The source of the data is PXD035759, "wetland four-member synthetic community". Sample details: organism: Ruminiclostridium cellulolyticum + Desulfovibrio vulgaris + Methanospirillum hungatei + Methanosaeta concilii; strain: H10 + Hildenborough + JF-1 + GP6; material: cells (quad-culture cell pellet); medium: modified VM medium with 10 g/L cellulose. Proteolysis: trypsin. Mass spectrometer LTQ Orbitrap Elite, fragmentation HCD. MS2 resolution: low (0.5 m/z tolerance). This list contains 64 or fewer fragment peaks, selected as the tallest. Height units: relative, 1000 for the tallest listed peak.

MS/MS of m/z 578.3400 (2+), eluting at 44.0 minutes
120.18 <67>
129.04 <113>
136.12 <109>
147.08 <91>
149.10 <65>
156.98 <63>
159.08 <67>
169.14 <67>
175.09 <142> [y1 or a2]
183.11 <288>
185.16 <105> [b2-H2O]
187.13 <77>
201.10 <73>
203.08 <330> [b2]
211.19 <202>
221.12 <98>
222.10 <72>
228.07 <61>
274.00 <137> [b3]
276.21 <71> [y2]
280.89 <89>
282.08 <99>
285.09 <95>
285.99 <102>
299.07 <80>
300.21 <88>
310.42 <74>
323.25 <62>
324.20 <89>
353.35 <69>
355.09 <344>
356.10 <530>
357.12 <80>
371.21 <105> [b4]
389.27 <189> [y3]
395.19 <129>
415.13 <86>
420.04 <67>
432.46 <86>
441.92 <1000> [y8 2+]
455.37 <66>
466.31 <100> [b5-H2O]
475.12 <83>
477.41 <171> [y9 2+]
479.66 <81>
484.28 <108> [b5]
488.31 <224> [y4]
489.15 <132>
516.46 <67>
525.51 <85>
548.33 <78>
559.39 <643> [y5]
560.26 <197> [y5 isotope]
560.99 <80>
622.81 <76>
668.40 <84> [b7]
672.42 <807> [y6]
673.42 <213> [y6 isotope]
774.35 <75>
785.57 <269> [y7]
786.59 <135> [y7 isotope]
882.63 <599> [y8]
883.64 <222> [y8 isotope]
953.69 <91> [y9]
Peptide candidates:
#1 SDAPLLAVITR, probability 0.99
PTMs: none
Formula: C51H90N14O16
Calculated monoisotopic mass: 1154.6659 Da
Explained intensity: 57%
Backbone bonds with an ion: 8 of 10
Protein match: Glycogen synthase (glgA, B8I393)
Species: Ruminiclostridium cellulolyticum
Stretches of unproven order: S1-D2, T10-R11